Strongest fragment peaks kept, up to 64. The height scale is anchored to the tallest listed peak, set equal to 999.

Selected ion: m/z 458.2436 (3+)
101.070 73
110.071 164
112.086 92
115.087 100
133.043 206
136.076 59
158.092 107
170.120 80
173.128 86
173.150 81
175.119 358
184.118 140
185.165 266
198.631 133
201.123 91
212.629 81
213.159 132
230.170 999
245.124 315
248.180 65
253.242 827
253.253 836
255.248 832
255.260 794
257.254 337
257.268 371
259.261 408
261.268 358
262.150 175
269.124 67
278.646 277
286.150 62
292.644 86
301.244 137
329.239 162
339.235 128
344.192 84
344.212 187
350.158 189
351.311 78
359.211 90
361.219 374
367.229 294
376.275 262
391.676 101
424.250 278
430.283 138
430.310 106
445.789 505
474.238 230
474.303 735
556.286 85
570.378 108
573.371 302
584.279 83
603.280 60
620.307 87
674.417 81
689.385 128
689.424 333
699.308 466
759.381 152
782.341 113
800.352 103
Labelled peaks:
175.119	y(1)
262.150	y(2)
361.219	y(3)
474.303	y(4)
573.371	y(5)
674.417	y(6)
367.229	b(1)
184.118	b(1)++
424.250	b(2)
212.629	b(2)++
584.279	b(3)
292.644	b(3)++
699.308	b(4)
350.158	b(4)++
800.352	b(5)
556.286	b(8)++
158.092	y(1)-NH3
245.124	y(2)-NH3
344.192	y(3)-NH3
782.341	b(5)-H2O
391.676	b(5)-H2O++
339.235	a(1)
110.071	imm H
112.086	imm R-NH3
133.043	imm C(cam)
230.170	intact tag
Assignment: [+229.1629]-HGC[+57.0215]DTVIVSR (very strong)
Mods: a TMT 6/10/11-plex tag on the N-terminus and carbamidomethylation on C3; Molecular formula: C54[13C]4H98N17[15N]O18S; Precursor error: -3.1 ppm; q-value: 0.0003; Protein: Peroxisomal 2,4-dienoyl-CoA reductase [(3E)-enoyl-CoA-producing] (MGAL_10B055142, A0A8B6EVT9); Position in protein: 45-54; Organism: Mytilus galloprovincialis; Stretches of unproven order: none

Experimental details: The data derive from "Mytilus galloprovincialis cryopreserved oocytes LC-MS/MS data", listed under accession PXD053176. Species sampled: Mytilus galloprovincialis. Proteins were digested with trypsin. The data come from LTQ Orbitrap Elite.